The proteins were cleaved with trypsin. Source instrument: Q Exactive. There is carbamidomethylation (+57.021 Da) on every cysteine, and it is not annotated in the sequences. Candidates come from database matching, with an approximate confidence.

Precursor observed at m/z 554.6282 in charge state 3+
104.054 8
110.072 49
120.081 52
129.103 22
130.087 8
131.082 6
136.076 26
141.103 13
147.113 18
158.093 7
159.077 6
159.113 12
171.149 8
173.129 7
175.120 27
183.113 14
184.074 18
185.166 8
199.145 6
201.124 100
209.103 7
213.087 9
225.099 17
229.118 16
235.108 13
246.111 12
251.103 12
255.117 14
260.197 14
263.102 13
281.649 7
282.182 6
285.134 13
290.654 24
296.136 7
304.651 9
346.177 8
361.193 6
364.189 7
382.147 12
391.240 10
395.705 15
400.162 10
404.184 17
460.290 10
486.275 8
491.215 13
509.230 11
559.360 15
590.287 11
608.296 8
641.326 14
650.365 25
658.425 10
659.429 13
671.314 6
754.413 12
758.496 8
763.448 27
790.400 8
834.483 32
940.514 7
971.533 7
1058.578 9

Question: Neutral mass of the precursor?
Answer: Taking the proton mass 1.00728 off the m/z and then multiplying by 3 gives 1660.863 Da.

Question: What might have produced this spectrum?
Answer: DLDFLSHALGTAVFR (99%)

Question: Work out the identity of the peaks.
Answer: 110.072: imm. H | 120.081: imm. F | 158.093: y1-NH3 | 175.120: y1 | 201.124: a2 | 229.118: b2 | 296.136: int(SHA) | 486.275: y9^2+ | 491.215: b4 | 650.365: y6 | 763.448: y7 | 834.483: y8 | 971.533: y9 | 1058.578: y10

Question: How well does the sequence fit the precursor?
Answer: Theory gives m/z 554.6264; the error is then +3.3 ppm.

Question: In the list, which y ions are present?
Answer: y1, y6, y7, y8, y9 and y10.